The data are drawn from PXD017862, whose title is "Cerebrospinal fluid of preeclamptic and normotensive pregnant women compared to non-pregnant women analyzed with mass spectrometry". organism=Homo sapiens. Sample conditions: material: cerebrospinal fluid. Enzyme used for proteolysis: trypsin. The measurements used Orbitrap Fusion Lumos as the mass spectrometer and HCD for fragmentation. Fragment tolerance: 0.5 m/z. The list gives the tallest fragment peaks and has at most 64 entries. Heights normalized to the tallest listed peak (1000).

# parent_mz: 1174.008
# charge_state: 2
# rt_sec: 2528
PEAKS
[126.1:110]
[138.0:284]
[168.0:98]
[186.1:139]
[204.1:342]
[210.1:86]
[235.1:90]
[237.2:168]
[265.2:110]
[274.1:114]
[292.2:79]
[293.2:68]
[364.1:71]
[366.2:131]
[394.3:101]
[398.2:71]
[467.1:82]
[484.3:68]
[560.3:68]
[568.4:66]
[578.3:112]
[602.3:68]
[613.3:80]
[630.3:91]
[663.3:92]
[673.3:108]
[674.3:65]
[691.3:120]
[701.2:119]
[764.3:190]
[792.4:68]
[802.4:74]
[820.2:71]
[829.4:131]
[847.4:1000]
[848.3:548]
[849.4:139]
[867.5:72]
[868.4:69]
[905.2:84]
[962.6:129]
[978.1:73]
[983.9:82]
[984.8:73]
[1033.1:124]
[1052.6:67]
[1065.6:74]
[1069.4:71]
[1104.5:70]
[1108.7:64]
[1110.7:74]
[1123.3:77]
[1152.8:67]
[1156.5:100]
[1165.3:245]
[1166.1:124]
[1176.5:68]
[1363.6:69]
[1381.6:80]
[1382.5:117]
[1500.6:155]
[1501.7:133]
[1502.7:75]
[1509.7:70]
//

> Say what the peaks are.
y4	484.3
y5	613.3
y7	847.4
y8	962.6
y10	1104.5
y13	1381.6
y14	1509.7
b2	265.2
b3	394.3
b9	1069.4
b14	1500.6
b18^2+	983.9
b19^2+	1065.6
y3-NH3	364.1
y7-H2O	829.4
y13-H2O	1363.6
y16-H2O^2+	867.5
b5-H2O	578.3
b9-NH3	1052.6
a2	237.2
a3	366.2
a5	568.4
a4 or y4-NH3	467.1
b6-H2O or y13^2+	691.3
y19-H2O^2+ or y9	1033.1
p-H2O^2+	1165.3
y7 13C	848.3
b14 13C	1501.7

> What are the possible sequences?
{"TYETTLEKCCAAADPHECYAK": "almost certain, 99%"}

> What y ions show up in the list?
y4, y5, y7, y8, y10, y13 and y14.

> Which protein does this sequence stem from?
Albumin (ALB, P02768), residues 376 to 396.